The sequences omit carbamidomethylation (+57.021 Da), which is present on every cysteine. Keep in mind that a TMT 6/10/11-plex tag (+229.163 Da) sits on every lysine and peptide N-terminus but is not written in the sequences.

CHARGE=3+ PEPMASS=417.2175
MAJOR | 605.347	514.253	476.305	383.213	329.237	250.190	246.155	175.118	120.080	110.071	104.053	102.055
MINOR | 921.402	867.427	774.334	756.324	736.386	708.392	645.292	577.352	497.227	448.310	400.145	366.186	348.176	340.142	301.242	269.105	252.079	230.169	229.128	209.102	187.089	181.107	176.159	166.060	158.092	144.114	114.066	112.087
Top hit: VFEMMHAR
Chance of being right: 99%
Calculated monoisotopic mass: 1248.6310 Da
Precursor error: -0.3 ppm
Matched intensity: 91%
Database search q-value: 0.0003
Protein: Uncharacterized protein (NEMVEDRAFT_v1g211581, A7SFR8)
Location: 364-371
Order taken from the database: none
Ion assignments: E immonium = 102.055, M immonium = 104.053, H immonium = 110.071, R-NH3 immonium = 112.087, F immonium = 120.080, y1-NH3 = 158.092, y1 = 175.118, internal HA-CO = 181.107, internal HA = 209.102, y2-NH3 = 229.128, intact tag = 230.169, y2 = 246.155, internal MH = 269.105, a1 = 301.242, b1 = 329.237, internal MHA = 340.142, y3-NH3 = 366.186, y3 = 383.213, internal MMH = 400.145, a2 = 448.310, b2 = 476.305, y4-NH3 = 497.227, y4 = 514.253, a3 = 577.352, b3 = 605.347, y5 = 645.292, a4 = 708.392, b4 = 736.386, y6-H2O = 756.324, y6 = 774.334, b5 = 867.427, y7 = 921.402

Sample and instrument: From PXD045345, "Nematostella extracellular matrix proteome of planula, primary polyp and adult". Biological source: Nematostella vectensis. Recorded for this sample: material: decellularized mesoglea (extracellular matrix). The peptides result from digestion with trypsin. The experiment used Q Exactive as its mass spectrometer.